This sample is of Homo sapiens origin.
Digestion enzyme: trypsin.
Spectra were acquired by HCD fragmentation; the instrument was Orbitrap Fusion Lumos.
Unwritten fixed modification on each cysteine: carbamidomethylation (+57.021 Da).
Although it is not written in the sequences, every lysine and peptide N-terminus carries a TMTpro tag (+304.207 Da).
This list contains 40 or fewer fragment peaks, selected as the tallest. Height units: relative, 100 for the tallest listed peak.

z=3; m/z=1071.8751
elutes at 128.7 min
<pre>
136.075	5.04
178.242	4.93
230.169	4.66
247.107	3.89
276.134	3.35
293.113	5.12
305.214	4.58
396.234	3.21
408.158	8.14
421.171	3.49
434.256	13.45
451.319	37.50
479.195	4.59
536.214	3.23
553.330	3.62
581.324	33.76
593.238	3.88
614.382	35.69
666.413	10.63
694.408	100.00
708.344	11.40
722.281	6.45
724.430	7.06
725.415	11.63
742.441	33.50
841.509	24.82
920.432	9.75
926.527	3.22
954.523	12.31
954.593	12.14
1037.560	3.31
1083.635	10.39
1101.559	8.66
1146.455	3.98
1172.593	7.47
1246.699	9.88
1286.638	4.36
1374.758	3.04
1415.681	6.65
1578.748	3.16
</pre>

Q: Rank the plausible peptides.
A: EFIPYM(ox)ANEYNFQYELVQYK (near certain)

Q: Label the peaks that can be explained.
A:
  451.32 y1
  614.38 y2
  742.44 y3
  841.51 y4
  954.59 y5
  1083.64 y6
  1246.70 y7
  1374.76 y8
  434.26 b1
  581.32 b2
  694.41 b3
  954.52 b5
  1101.56 b6
  1172.59 b7
  1286.64 b8
  1415.68 b9
  1578.75 b10
  724.43 y3-H2O
  725.42 y3-NH3
  1037.56 b6-CH4SO
  553.33 a2
  666.41 a3
  926.53 a5
  276.13 internal FQ
  293.11 internal EY
  408.16 internal PYM(ox)
  421.17 internal QYE
  479.20 internal PYM(ox)A
  593.24 internal PYM(ox)AN
  722.28 internal PYM(ox)ANE
  136.08 imm. Y
  305.21 whole tag